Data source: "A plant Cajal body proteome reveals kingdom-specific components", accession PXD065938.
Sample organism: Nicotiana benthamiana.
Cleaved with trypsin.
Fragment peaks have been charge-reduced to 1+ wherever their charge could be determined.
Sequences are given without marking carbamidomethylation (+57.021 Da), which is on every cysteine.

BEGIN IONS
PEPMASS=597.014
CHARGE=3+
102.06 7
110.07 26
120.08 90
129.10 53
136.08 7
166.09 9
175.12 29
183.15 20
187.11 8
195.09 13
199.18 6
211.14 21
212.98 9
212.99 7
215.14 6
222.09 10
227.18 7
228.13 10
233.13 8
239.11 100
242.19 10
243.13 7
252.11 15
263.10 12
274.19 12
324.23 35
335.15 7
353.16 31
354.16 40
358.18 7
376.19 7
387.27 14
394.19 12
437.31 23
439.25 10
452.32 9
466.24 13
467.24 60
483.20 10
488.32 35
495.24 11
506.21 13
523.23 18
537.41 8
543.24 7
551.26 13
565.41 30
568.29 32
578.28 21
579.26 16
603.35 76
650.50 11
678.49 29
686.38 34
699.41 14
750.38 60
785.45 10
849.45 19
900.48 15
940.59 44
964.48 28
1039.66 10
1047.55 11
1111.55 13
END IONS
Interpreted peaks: y1 +R (175.12), y2 +V (274.19), y3 +I (387.27), y4 +T (488.32), y5 +D (603.35), y6 +M[Oxidation] (750.38), y7 +V (849.45), y8 +D (964.48), y9 +F (1111.55), b2 +KL (242.19), b4 +PI (452.32), b5 +L (565.41), b6 +L (678.49), b8 +FD (940.59), b9 +V (1039.66), y6-CH4SO (686.38), y7-CH4SO (785.45), y8-CH4SO (900.48), y9-CH4SO (1047.55), a5 (537.41), a6 (650.50), internal-LPI (324.23), internal-LFD (376.19), internal-LPIL (437.31), internal-PILLFD (699.41), imm. F (120.08)
Interpretation: KLPILLFDVM[Oxidation]DTIVR
Confidence: 0.99
Theoretical neutral mass: 1788.0219 Da | Bond coverage: 12 of 14 | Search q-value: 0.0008 | Neutral mass: 1788.020 Da